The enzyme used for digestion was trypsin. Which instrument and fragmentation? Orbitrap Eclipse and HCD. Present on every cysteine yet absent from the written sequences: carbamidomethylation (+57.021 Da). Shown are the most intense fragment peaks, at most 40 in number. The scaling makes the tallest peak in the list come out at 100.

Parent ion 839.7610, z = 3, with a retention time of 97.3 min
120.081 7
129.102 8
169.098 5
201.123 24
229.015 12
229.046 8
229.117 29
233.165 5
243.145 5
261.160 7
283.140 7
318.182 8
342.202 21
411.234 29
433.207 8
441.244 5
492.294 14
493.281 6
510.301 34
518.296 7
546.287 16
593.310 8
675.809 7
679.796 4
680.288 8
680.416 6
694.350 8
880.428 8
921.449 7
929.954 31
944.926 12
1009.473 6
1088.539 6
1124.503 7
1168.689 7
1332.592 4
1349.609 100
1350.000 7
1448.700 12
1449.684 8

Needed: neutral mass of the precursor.
2516.261 Da [(m/z − 1.00728) × 3].

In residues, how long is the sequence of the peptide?
Residues: 22.

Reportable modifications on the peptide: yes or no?
No reportable modification.

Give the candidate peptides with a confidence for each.
DILFGIPANKVPQDEWTGYTPR (almost certain, 99%)

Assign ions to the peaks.
593.310 y5; 694.350 y6; 880.428 y7; 1009.473 y8; 1124.503 y9; 1349.609 y11; 1448.700 y12; 929.954 y16++; 1088.539 y19++; 229.117 b2; 342.202 b3; 546.287 b5; 1168.689 b11; 1332.592 y11-NH3; 921.449 y16-NH3++; 201.123 a2; 518.296 a5; 169.098 internal PA; 233.165 internal LF-CO; 243.145 internal NK; 261.160 internal LF; 283.140 internal PAN; 318.182 internal LFG; 411.234 internal PANK; 510.301 internal PANKV; 120.081 immonium F

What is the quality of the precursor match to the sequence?
That is an error of -3.5 ppm, since the calculated m/z is 839.7639.

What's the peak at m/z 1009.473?
m/z 1009.473, ion y8, the last 8 residues (EWTGYTPR), charge 1+.

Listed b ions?
b2, b3, b5 and b11.